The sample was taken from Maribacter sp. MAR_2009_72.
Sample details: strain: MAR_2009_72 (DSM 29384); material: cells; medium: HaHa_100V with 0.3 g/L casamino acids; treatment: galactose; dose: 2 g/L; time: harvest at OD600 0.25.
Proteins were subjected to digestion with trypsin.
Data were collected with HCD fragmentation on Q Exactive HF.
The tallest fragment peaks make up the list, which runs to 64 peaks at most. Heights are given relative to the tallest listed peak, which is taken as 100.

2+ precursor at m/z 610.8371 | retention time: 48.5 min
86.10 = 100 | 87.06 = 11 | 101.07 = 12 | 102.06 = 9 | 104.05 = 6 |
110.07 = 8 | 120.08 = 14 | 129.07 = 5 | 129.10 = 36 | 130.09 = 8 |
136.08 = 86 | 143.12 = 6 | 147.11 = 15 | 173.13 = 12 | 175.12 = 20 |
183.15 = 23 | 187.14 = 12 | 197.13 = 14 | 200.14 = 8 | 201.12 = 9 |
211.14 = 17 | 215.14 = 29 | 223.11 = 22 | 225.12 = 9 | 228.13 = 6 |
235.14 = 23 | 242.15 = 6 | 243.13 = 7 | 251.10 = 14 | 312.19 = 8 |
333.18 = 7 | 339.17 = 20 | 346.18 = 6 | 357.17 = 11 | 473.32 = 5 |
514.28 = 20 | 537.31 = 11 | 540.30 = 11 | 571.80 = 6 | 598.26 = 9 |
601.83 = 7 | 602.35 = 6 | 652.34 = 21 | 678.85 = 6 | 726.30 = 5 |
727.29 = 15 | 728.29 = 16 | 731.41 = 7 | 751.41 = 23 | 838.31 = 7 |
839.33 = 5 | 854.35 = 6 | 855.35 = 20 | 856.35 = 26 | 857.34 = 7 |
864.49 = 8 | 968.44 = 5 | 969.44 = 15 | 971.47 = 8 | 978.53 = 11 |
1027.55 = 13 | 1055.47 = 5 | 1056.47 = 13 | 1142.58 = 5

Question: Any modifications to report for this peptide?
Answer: Modifications to report: none.

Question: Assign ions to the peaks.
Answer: y1 = 147.11, y4 = 537.31, y5 = 652.34, y6 = 751.41, y7 = 864.49, y8 = 978.53, b2 = 243.13, b3 = 357.17, y1-H2O = 129.10, y1-NH3 = 130.09, b2-H2O = 225.12, b3-H2O = 339.17, a1 = 102.06, a2 = 215.14, precursor-H2O(2+) = 601.83, Imm-L/I = 86.10, Imm-N = 87.06, Imm-F = 120.08

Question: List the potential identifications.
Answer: ELNLVDSFRK (0.99)

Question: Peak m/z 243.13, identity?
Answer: mz=243.13; ion=b2; description=the first 2 residues (EL), charge 1+